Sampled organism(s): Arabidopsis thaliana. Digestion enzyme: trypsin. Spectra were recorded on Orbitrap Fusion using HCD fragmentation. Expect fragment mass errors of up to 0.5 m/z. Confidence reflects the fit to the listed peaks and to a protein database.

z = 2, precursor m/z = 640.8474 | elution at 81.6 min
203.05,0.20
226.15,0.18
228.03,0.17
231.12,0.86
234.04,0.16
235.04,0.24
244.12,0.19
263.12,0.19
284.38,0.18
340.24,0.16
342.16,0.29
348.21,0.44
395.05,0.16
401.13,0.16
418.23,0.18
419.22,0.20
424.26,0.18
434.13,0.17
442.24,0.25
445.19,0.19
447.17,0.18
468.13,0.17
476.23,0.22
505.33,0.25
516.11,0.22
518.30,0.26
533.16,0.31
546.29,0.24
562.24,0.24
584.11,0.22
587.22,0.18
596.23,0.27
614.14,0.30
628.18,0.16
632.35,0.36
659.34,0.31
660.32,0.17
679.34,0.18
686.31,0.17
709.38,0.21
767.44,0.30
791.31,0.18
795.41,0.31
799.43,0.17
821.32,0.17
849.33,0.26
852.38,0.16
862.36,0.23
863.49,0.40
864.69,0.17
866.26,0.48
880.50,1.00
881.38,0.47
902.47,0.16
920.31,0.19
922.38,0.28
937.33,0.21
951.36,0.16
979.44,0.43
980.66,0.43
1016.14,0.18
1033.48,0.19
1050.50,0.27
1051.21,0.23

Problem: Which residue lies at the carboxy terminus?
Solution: Leucine or isoleucine (L/I)

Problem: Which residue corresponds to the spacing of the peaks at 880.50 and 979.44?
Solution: A gap of 98.94 fits valine (V), residue mass 99.07.

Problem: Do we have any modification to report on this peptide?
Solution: No, there is none to report.

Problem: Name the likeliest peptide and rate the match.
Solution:
1) IAYVDFGNVAVL (confidence 98%)

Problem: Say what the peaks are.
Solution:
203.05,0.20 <?>
226.15,0.18 <?>
228.03,0.17 <?>
231.12,0.86 <y2>
234.04,0.16 <?>
235.04,0.24 <?>
244.12,0.19 <?>
263.12,0.19 <?>
284.38,0.18 <?>
340.24,0.16 <?>
342.16,0.29 <?>
348.21,0.44 <b3>
395.05,0.16 <?>
401.13,0.16 <y4>
418.23,0.18 <?>
419.22,0.20 <a4>
424.26,0.18 <?>
434.13,0.17 <?>
442.24,0.25 <?>
445.19,0.19 <?>
447.17,0.18 <b4>
468.13,0.17 <?>
476.23,0.22 <?>
505.33,0.25 <?>
516.11,0.22 <?>
518.30,0.26 <?>
533.16,0.31 <?>
546.29,0.24 <?>
562.24,0.24 <b5>
584.11,0.22 <?>
587.22,0.18 <?>
596.23,0.27 <?>
614.14,0.30 <?>
628.18,0.16 <?>
632.35,0.36 <?>
659.34,0.31 <?>
660.32,0.17 <?>
679.34,0.18 <?>
686.31,0.17 <?>
709.38,0.21 <b6>
767.44,0.30 <?>
791.31,0.18 <?>
795.41,0.31 <?>
799.43,0.17 <?>
821.32,0.17 <?>
849.33,0.26 <?>
852.38,0.16 <?>
862.36,0.23 <b8-H2O>
863.49,0.40 <?>
864.69,0.17 <?>
866.26,0.48 <?>
880.50,1.00 <b8>
881.38,0.47 <b8 M+1>
902.47,0.16 <?>
920.31,0.19 <?>
922.38,0.28 <?>
937.33,0.21 <?>
951.36,0.16 <?>
979.44,0.43 <b9>
980.66,0.43 <?>
1016.14,0.18 <?>
1033.48,0.19 <b10-NH3>
1050.50,0.27 <b10>
1051.21,0.23 <?>

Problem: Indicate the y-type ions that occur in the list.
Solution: y2 and y4.

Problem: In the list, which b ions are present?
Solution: b3, b4, b5, b6, b8, b9 and b10.

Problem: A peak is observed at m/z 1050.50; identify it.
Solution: The ion b10 gives the peak at m/z 1050.50; it corresponds to the first 10 residues (IAYVDFGNVA), charge 1+.